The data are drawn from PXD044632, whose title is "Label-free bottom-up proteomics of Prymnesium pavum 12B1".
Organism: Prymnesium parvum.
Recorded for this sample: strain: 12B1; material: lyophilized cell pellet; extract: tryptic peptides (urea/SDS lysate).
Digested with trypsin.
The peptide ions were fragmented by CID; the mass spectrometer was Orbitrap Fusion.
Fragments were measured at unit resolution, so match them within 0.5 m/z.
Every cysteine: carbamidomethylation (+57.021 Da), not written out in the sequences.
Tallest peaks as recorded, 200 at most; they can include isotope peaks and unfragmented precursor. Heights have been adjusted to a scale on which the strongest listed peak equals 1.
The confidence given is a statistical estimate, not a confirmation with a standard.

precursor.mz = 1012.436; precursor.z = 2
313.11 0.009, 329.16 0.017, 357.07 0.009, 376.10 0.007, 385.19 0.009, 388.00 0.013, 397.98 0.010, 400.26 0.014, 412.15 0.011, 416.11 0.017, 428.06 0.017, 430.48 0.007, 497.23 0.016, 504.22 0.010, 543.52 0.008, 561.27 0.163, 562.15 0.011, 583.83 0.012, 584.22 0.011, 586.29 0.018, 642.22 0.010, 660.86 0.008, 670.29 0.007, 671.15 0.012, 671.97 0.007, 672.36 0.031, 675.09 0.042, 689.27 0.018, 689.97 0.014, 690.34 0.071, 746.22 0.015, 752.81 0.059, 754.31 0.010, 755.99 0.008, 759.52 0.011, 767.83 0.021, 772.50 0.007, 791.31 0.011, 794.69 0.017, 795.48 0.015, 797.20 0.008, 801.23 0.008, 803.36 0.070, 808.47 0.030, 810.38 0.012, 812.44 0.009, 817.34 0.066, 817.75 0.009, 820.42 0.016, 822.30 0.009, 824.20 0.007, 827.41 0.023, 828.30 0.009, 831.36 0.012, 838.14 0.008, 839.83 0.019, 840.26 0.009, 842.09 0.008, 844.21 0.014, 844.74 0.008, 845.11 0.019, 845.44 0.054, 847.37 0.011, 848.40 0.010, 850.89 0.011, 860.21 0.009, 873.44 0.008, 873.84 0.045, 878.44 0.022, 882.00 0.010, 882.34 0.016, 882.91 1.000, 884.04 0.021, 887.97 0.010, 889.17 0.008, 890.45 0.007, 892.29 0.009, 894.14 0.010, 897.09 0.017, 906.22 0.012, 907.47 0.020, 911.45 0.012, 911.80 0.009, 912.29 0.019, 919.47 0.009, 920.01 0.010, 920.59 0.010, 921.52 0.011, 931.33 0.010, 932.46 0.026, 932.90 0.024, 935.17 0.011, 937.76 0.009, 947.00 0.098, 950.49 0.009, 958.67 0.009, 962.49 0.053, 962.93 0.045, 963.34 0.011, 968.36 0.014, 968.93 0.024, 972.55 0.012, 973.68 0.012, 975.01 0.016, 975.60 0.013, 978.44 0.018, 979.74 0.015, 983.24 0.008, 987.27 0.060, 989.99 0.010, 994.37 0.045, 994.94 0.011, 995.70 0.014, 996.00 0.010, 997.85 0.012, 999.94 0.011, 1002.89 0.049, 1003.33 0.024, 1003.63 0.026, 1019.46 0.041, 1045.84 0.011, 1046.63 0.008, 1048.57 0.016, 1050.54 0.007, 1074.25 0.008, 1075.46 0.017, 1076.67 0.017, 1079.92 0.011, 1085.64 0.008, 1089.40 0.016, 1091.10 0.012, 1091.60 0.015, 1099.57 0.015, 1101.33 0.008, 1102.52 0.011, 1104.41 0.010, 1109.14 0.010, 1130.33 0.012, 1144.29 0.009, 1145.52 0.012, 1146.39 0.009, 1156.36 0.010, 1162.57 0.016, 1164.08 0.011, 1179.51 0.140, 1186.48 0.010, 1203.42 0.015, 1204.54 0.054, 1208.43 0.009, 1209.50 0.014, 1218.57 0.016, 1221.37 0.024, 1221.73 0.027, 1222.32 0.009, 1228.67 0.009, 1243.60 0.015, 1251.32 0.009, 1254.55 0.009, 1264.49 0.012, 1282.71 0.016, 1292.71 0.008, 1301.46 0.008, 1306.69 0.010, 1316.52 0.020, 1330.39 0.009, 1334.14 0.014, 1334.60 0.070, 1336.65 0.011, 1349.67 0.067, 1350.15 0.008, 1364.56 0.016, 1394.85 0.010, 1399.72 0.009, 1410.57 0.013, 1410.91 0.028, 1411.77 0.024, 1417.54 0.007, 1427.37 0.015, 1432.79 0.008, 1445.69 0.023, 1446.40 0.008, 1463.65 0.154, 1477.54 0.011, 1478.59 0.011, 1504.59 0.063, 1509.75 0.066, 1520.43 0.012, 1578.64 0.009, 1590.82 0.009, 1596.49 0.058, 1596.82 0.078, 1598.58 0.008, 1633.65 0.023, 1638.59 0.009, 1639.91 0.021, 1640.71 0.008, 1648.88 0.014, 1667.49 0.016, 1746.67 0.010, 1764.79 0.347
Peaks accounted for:
* 561.27 = y5
* 690.34 = y6
* 803.36 = y7
* 932.46 = y8
* 1019.46 = y9
* 1179.51 = y10
* 1349.67 = y12
* 1509.75 = y13
* 1596.82 = y14
* 1764.79 = y16
* 882.91 = y16++
* 962.93 = y17++
* 845.44 = b8
* 1221.37 = b11
* 1334.60 = b12
* 1463.65 = b13
* 947.00 = b17++
* 672.36 = y6-H2O
* 827.41 = b8-H2O
* 1316.52 = b12-H2O
* 1445.69 = b13-H2O
* 817.34 = a8
* 1003.63 = precursor-H2O++
* 562.15 = y5 isotope
* 828.30 = b8-H2O isotope
Putative peptide: VCPASCGICSELEGKDEL
Match confidence: firm, 99%
Mods: only the fixed ones; Cleavages seen: 12 of 17; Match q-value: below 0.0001; Protein match: ShKT domain-containing protein (AB1Y20_023137, A0AB34JDI6); Residues: 239-256; Neutral mass: 2022.857 Da